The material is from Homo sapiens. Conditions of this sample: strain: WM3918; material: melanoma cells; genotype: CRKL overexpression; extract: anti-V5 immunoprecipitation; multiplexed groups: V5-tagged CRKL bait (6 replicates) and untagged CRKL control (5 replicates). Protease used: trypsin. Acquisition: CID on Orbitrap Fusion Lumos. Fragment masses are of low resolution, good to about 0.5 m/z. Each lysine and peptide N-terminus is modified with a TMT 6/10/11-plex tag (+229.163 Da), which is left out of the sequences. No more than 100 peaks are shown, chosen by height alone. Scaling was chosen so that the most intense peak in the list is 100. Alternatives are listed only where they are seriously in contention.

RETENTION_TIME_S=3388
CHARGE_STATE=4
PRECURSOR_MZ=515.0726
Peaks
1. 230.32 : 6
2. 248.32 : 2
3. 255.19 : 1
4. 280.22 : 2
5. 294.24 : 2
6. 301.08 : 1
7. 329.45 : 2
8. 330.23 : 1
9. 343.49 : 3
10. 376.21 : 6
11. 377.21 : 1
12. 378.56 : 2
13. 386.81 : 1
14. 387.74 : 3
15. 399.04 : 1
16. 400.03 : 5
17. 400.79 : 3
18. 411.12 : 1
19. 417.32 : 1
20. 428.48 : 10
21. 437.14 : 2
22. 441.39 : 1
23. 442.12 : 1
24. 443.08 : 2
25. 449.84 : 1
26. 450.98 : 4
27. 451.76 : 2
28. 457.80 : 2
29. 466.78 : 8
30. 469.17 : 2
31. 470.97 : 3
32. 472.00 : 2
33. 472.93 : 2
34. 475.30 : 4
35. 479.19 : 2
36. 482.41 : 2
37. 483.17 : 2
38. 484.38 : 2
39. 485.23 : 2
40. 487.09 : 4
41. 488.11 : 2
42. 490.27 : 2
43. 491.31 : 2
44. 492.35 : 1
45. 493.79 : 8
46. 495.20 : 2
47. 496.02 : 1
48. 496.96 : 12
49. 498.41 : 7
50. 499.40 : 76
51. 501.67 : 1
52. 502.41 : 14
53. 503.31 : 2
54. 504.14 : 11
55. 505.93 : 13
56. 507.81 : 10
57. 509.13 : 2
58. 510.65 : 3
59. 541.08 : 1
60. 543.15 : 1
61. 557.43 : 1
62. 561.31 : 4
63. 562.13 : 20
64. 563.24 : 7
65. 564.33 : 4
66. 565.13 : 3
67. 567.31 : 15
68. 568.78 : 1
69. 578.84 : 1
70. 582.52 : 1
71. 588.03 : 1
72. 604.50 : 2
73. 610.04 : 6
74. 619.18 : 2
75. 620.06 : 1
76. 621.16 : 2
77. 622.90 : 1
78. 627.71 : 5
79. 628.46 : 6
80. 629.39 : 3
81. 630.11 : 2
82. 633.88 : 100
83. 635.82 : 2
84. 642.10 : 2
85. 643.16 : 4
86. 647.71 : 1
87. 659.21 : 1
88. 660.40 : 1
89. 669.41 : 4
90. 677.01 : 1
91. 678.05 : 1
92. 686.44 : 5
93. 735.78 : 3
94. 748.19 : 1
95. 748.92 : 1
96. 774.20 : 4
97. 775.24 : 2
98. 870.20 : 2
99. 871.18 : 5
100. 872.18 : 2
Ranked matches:
1. KVNTLIRPDGEK | 0.99
Theoretical neutral mass: 2056.2613 Da
Precursor error: -0.0 ppm
Matched intensity: 47%
Bonds covered: 5 of 11
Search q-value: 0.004
Taxon: Homo sapiens
Stretches of unproven order: V2-L5, I6-R7, P8-D9, G10-E11
Assigned peaks:
- y1 +K, 376.21
- y3 +GE, 562.13
- y5 +PD, 774.20
- y11^2, 735.78
- b5^2, 507.81
- b7^3 +IR, 428.48
- b9^3 +PD, 499.40
- b7-17^2 or b7-18^2, 633.88
- y1+i, 377.21
- y3+i, 563.24
- y5+i, 775.24